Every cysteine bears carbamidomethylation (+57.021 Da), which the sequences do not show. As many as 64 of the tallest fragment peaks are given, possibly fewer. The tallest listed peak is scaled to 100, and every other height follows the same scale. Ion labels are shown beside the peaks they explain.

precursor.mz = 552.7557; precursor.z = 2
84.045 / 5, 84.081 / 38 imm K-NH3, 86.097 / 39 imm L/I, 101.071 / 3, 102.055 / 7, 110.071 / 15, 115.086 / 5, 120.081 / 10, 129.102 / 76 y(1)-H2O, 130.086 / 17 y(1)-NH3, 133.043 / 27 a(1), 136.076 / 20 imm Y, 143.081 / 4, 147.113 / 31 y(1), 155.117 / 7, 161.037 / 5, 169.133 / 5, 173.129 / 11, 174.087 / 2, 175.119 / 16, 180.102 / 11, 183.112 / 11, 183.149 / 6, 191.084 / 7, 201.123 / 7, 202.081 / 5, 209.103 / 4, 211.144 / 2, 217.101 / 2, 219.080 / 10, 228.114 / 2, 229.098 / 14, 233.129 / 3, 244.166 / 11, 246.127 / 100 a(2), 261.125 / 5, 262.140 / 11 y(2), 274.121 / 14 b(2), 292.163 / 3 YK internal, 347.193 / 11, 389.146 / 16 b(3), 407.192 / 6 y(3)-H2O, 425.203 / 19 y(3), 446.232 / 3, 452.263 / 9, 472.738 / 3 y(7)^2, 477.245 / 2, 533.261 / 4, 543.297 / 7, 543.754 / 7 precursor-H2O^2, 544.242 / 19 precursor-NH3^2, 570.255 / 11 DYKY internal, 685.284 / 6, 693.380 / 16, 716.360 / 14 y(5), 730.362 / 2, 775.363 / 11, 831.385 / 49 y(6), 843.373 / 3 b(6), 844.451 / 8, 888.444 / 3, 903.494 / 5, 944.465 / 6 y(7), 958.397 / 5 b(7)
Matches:
- CLDYKYDK (99%)
Modified residues: only the fixed ones
Backbone bonds with an ion: 6 of 7
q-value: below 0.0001
Protein match: Serine protease K12H4.7 (A0A7M7QNF4)
Location: 330-337
Precursor neutral mass: 1103.497 Da

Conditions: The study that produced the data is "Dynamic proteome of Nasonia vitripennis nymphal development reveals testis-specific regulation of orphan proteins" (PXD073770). The biological source of the sample is Nasonia vitripennis. Peptides were generated by digestion with trypsin. Mass spectrometer: Q Exactive HF.